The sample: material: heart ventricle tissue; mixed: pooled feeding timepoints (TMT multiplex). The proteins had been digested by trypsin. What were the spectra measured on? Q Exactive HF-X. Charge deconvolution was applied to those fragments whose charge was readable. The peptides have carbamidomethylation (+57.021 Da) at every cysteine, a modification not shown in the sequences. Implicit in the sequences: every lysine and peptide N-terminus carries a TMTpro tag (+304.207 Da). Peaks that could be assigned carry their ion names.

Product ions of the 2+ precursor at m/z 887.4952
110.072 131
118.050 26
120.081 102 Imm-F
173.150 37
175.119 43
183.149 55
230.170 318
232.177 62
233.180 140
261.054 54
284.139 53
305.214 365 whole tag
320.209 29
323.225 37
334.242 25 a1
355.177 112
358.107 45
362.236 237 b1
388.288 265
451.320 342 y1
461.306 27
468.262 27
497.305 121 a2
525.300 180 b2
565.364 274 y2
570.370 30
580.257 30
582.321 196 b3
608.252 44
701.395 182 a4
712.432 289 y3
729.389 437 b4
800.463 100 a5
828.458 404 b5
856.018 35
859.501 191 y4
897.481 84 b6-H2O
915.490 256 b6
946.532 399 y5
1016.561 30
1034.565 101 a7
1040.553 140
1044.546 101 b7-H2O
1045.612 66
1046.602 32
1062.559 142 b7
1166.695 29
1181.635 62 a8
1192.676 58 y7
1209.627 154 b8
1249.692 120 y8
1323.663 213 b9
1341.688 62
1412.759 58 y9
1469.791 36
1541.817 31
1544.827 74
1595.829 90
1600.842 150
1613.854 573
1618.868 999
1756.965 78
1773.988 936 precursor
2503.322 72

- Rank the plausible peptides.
  GYGFVSFFNK
Confidence: 99%